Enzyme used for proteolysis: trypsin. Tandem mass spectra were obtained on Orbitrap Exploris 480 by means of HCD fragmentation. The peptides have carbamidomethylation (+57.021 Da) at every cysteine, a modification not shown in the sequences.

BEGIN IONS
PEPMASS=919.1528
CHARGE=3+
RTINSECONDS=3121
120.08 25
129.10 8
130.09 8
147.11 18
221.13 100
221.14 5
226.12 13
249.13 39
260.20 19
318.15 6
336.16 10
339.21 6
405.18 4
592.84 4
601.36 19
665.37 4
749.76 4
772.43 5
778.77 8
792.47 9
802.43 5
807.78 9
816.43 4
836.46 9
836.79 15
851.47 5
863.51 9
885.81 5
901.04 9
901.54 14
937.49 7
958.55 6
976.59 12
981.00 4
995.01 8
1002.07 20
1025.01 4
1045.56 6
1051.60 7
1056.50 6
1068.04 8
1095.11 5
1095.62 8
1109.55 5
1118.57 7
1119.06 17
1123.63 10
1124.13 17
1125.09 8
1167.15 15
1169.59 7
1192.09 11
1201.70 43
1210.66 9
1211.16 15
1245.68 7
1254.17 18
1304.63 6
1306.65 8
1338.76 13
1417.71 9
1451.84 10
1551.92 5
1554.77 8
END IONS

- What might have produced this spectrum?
  TFSSSGSVSDHLVLHPQLATGNFIIK (high)

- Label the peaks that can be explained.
  120.08 -> imm. F; 129.10 -> y1-H2O; 130.09 -> y1-NH3; 147.11 -> y1; 221.13 -> a2; 226.12 -> internal PQ; 249.13 -> b2; 260.20 -> y2; 318.15 -> b3-H2O; 336.16 -> b3; 339.21 -> internal PQL; 405.18 -> b4-H2O; 592.84 -> y11-NH3²⁺; 601.36 -> y11²⁺; 792.47 -> y7; 836.46 -> y24³⁺; 836.79 -> y24³⁺ M+1; 863.51 -> y8; 901.04 -> y16²⁺; 901.54 -> y16²⁺ M+1; 958.55 -> y17²⁺; 976.59 -> y9; 1002.07 -> y18²⁺; 1051.60 -> y19²⁺; 1095.11 -> y20²⁺; 1095.62 -> y20²⁺ M+1; 1109.55 -> b22-H2O²⁺; 1118.57 -> b22²⁺; 1119.06 -> b22²⁺ M+1; 1123.63 -> y21²⁺; 1124.13 -> y21²⁺ M+1; 1167.15 -> y22²⁺; 1192.09 -> b23²⁺; 1201.70 -> y11; 1210.66 -> y23²⁺; 1211.16 -> y23²⁺ M+1; 1245.68 -> y24-NH3²⁺; 1254.17 -> y24²⁺; 1304.63 -> b13; 1338.76 -> y12; 1417.71 -> b14; 1451.84 -> y13; 1554.77 -> b15